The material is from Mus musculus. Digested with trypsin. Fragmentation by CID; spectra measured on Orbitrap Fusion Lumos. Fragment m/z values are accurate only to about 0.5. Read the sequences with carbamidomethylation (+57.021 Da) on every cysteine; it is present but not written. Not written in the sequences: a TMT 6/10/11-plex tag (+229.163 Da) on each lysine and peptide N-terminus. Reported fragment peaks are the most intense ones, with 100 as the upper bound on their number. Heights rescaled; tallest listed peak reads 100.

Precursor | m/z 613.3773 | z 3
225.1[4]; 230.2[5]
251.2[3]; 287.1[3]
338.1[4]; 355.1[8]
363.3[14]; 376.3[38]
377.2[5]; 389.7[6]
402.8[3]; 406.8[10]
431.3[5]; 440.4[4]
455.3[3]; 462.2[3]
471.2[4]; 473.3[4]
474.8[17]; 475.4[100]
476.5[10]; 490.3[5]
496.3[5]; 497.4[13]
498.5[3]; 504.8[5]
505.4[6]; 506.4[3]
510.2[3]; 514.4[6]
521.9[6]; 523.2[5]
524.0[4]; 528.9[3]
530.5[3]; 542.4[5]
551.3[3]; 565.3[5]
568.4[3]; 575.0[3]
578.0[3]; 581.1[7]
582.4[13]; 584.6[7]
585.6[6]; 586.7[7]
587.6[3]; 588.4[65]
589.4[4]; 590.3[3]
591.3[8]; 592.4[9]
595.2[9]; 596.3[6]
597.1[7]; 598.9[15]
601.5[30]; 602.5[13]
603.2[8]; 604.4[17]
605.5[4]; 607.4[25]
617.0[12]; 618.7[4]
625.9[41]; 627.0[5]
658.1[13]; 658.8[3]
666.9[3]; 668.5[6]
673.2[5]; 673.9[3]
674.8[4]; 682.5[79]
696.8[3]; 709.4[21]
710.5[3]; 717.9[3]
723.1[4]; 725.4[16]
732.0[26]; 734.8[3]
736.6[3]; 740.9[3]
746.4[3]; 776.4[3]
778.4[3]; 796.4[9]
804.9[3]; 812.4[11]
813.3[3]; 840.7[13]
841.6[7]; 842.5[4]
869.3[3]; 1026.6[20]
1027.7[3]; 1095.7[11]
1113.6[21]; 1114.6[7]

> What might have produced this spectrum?
GPLLVSTESHLVK
Certainty: 99%
Runners-up: none

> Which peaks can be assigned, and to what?
287.1 b1
363.3 y4++
376.3 y1
377.2 y1 isotope
406.8 y5++
471.2 y6++
475.4 y2
476.5 y2 isotope
497.4 b3
498.5 b3 isotope
565.3 y8++
582.4 a4
588.4 y3
589.4 y3 isotope
592.4 b4-H2O
607.4 parent-H2O+++
617.0 b10-H2O++
625.9 b10++
682.5 b11++
709.4 b5
710.5 b5 isotope
725.4 y4
732.0 b12++
796.4 b6
812.4 y5
813.3 y5 isotope
1026.6 b8
1027.7 b8 isotope
1113.6 b9
1114.6 b9 isotope

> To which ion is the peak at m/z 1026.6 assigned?
The ion at m/z 1026.6 is b8, corresponding to the first 8 residues (GPLLVSTE), charge 1+.

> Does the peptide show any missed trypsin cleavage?
No, none.

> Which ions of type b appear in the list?
b1, b3, b5, b6, b8, b9, b10, b11 and b12.